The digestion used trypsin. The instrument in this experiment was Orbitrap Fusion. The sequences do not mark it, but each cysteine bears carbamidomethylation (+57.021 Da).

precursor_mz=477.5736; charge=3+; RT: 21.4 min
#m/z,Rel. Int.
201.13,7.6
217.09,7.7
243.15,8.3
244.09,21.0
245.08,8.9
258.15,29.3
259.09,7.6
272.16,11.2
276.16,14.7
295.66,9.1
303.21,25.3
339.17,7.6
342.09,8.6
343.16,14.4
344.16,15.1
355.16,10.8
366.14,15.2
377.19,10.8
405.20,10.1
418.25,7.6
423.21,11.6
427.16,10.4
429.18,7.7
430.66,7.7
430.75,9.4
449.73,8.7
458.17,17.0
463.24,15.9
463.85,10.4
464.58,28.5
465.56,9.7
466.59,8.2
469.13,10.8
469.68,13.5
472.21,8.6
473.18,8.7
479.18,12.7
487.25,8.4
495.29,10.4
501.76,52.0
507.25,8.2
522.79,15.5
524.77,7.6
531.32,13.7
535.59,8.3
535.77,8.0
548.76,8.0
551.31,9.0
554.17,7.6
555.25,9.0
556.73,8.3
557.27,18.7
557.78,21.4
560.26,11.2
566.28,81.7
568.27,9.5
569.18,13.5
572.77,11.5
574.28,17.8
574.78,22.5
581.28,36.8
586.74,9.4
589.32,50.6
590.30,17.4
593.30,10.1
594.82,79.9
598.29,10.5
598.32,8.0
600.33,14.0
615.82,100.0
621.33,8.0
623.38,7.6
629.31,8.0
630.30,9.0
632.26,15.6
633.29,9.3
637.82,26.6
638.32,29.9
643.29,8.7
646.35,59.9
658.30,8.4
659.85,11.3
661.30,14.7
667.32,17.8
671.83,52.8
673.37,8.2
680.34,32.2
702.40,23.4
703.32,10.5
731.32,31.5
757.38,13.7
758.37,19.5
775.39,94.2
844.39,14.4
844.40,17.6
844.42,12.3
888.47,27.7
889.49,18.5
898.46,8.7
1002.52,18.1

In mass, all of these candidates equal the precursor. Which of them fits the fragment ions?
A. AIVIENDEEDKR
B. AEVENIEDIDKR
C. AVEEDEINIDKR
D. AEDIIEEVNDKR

Answer: B (AEVENIEDIDKR). How many b and y ions does each candidate match? 3 for A, 10 for B, 7 for C and 6 for D.

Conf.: 0.99
Ions assigned:
  272.16 a3+
  303.21 y2+
  343.16 internal VEN
  501.76 y8++
  531.32 y4+
  557.27 y9-H2O++
  557.78 y9-NH3++
  566.28 y9++
  615.82 y10++
  646.35 y5+
  680.34 y11++
  757.38 y6-H2O+
  758.37 y6-NH3+
  775.39 y6+
  888.47 y7+
  1002.52 y8+